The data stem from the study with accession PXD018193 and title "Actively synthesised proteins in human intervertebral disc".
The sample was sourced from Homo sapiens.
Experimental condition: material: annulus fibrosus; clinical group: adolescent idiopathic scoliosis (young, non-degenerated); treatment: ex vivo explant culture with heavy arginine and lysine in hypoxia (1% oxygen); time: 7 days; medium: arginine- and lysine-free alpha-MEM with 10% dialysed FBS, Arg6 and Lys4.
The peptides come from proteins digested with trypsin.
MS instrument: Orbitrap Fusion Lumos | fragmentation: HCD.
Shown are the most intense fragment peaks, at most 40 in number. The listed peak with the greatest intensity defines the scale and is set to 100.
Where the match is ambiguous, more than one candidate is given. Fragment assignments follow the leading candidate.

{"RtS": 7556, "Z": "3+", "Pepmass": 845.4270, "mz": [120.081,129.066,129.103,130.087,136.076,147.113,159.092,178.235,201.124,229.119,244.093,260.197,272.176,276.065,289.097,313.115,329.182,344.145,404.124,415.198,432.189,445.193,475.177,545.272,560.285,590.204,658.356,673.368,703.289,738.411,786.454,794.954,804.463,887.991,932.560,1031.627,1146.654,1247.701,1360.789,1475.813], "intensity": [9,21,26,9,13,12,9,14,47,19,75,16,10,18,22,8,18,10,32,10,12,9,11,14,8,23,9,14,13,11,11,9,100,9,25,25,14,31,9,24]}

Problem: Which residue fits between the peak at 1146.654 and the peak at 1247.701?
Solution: With a residue mass of 101.048, threonine (T) matches the gap of 101.047.

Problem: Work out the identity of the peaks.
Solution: 804.463 -> y7, 244.093 -> b3, 201.124 -> int DI-28, 404.124 -> int DC(+57.02)Q, 1247.701 -> y11, 129.103 -> y1-18, 932.560 -> y8, 1031.627 -> y9, 1475.813 -> y13, 590.204 -> int DC(+57.02)QW, 289.097 -> int C(+57.02)Q, 129.066 -> b2, 229.119 -> int DI, 276.065 -> int DC(+57.02), 260.197 -> y2, 1146.654 -> y10, 545.272 -> int PGNYI, 136.076 -> Imm-Y, 432.189 -> int PGNY, 147.113 -> y1, 475.177 -> int C(+57.02)QW, 738.411 -> y13^2+, 415.198 -> int WID, 344.145 -> int DID, 887.991 -> y15^2+, 445.193 -> int DITD, 658.356 -> int PGNYIL, 130.087 -> y1-17, 159.092 -> Imm-W, 794.954 -> y14^2+, 1360.789 -> y12

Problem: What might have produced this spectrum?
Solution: GADIDC(+57.02)QWIDITDVKPGNYILK (very strong)

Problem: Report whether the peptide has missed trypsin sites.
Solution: No site was missed.

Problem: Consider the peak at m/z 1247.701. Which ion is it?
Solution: The ion observed at m/z 1247.701 is y11. It represents the last 11 residues (TDVKPGNYILK), charge 1+.

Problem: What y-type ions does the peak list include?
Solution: y1, y2, y7, y8, y9, y10, y11, y12, y13, y14 and y15.